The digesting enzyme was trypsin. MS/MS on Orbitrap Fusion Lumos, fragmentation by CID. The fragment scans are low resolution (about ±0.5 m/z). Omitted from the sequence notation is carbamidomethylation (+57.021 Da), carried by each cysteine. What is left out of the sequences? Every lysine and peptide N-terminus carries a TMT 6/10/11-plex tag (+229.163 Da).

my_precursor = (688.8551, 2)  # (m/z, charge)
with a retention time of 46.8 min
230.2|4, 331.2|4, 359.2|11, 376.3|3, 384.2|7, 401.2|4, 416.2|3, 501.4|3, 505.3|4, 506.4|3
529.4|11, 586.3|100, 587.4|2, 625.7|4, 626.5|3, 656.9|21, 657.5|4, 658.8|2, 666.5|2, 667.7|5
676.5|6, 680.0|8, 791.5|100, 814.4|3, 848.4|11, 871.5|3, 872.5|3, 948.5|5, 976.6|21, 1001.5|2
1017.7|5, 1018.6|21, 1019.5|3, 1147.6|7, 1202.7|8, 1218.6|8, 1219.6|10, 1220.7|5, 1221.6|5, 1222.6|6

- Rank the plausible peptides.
  - EGIFDGQPER | 99%

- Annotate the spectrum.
  586.3 -> y5+ | 791.5 -> b5+ | 1018.6 -> y9+ | 976.6 -> b7+ | 359.2 -> b1+ | 848.4 -> y7+ | 529.4 -> b3+ or y4+ | 1202.7 -> b9+ | 680.0 -> precursor-H2O++ | 384.2 -> y3-NH3+ | 676.5 -> b4+ | 948.5 -> a7+ | 331.2 -> a1+ | 401.2 -> y3+ | 416.2 -> b2+ | 501.4 -> a3+ | 1019.5 -> y9+ isotope | 1001.5 -> y9-NH3+ | 587.4 -> y5+ isotope

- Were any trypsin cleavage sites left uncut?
  None.

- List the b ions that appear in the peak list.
  b1, b2, b4, b5, b7 and b9.